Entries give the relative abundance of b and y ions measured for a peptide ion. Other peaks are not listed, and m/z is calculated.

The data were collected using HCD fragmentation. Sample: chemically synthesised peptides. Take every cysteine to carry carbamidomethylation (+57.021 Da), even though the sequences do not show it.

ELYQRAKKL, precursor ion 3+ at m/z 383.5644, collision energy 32
pico m/z 132.102, int. 13.8 <y1>
pico m/z 243.134, int. 2.3 <b2>
pico m/z 260.197, int. 33.3 <y2>
pico m/z 308.219, int. 14.2 <y5^2>
pico m/z 372.248, int. 52.9 <y6^2>
pico m/z 388.292, int. 4.5 <y3>
pico m/z 453.780, int. 100.0 <y7^2>
pico m/z 459.329, int. 2.6 <y4>
pico m/z 509.296, int. 25.8 <b8^2>
pico m/z 510.322, int. 7.3 <y8^2>
pico m/z 615.430, int. 9.0 <y5>
pico m/z 743.489, int. 11.4 <y6>
pico m/z 889.489, int. 5.0 <b7>
pico m/z 906.552, int. 3.3 <y7>

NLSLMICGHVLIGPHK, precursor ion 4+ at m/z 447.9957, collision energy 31
pico m/z 147.113, int. 9.9 <y1>
pico m/z 191.116, int. 2.1 <y3^2>
pico m/z 219.627, int. 2.8 <y4^2>
pico m/z 228.134, int. 28.2 <b2>
pico m/z 276.169, int. 1.4 <y5^2>
pico m/z 284.172, int. 12.9 <y2>
pico m/z 315.166, int. 5.2 <b3>
pico m/z 373.203, int. 2.1 <y10^3>
pico m/z 381.224, int. 14.8 <y3>
pico m/z 410.897, int. 5.3 <y11^3>
pico m/z 428.250, int. 5.4 <b4>
pico m/z 438.246, int. 44.6 <y4>
pico m/z 450.774, int. 16.6 <y8^2>
pico m/z 454.578, int. 4.3 <y12^3>
pico m/z 479.285, int. 14.3 <y9^2>
pico m/z 551.330, int. 27.8 <y5>
pico m/z 559.291, int. 100.0 <b5>
pico m/z 559.300, int. 100.0 <y10^2>
pico m/z 615.842, int. 58.5 <y11^2>
pico m/z 664.414, int. 33.6 <y6>
pico m/z 681.363, int. 68.3 <y12^2>
pico m/z 737.905, int. 4.8 <y13^2>
pico m/z 763.482, int. 25.1 <y7>
pico m/z 900.541, int. 5.7 <y8>
pico m/z 957.563, int. 18.1 <y9>
pico m/z 1117.594, int. 12.6 <y10>
pico m/z 1230.678, int. 1.7 <y11>

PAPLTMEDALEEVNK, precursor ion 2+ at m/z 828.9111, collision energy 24
pico m/z 147.113, int. 1.3 <y1>
pico m/z 169.097, int. 6.7 <b2>
pico m/z 261.156, int. 4.7 <y2>
pico m/z 266.150, int. 1.4 <b3>
pico m/z 360.224, int. 2.4 <y3>
pico m/z 379.234, int. 4.3 <b4>
pico m/z 480.282, int. 3.6 <b5>
pico m/z 489.267, int. 3.2 <y4>
pico m/z 611.322, int. 2.0 <b6>
pico m/z 618.309, int. 2.7 <y5>
pico m/z 639.798, int. 0.4 <y11^2>
pico m/z 731.393, int. 2.3 <y6>
pico m/z 740.365, int. 1.6 <b7>
pico m/z 744.866, int. 100.0 <y13^2>
pico m/z 780.385, int. 7.3 <y14^2>
pico m/z 802.430, int. 3.3 <y7>
pico m/z 855.392, int. 2.4 <b8>
pico m/z 917.457, int. 4.2 <y8>
pico m/z 926.429, int. 0.9 <b9>
pico m/z 1039.513, int. 0.9 <b10>
pico m/z 1046.500, int. 7.3 <y9>
pico m/z 1168.555, int. 1.5 <b11>
pico m/z 1177.541, int. 7.3 <y10>
pico m/z 1278.588, int. 10.7 <y11>
pico m/z 1297.598, int. 1.5 <b12>
pico m/z 1391.672, int. 1.5 <y12>
pico m/z 1396.667, int. 1.4 <b13>
pico m/z 1488.725, int. 7.3 <y13>
pico m/z 1510.709, int. 0.4 <b14>

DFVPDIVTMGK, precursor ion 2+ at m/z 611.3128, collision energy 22
pico m/z 147.113, int. 0.1 <y1>
pico m/z 204.134, int. 0.6 <y2>
pico m/z 263.103, int. 58.3 <b2>
pico m/z 335.175, int. 0.6 <y3>
pico m/z 362.171, int. 28.6 <b3>
pico m/z 430.731, int. 26.3 <y8^2>
pico m/z 436.222, int. 1.4 <y4>
pico m/z 459.224, int. 0.3 <b4>
pico m/z 480.265, int. 11.3 <y9^2>
pico m/z 535.291, int. 1.2 <y5>
pico m/z 648.375, int. 1.0 <y6>
pico m/z 687.335, int. 0.4 <b6>
pico m/z 763.402, int. 1.3 <y7>
pico m/z 786.403, int. 0.3 <b7>
pico m/z 860.455, int. 100.0 <y8>
pico m/z 959.523, int. 8.0 <y9>
pico m/z 1018.491, int. 0.1 <b9>

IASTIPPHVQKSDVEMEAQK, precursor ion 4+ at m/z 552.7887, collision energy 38
pico m/z 147.113, int. 76.6 <y1>
pico m/z 185.128, int. 67.2 <b2>
pico m/z 275.171, int. 27.1 <y2>
pico m/z 346.208, int. 44.0 <y3>
pico m/z 475.251, int. 31.9 <y4>
pico m/z 542.603, int. 10.4 <y14^3>
pico m/z 574.954, int. 7.5 <y15^3>
pico m/z 606.292, int. 29.0 <y5>
pico m/z 696.345, int. 12.6 <y12^2>
pico m/z 735.334, int. 29.0 <y6>
pico m/z 764.875, int. 35.6 <y13^2>
pico m/z 813.401, int. 44.1 <y14^2>
pico m/z 834.403, int. 29.9 <y7>
pico m/z 861.928, int. 100.0 <y15^2>
pico m/z 949.430, int. 12.6 <y8>
pico m/z 1012.510, int. 10.2 <y18^2>
pico m/z 1036.462, int. 23.1 <y9>
pico m/z 1164.557, int. 8.1 <y10>
pico m/z 1292.615, int. 7.3 <y11>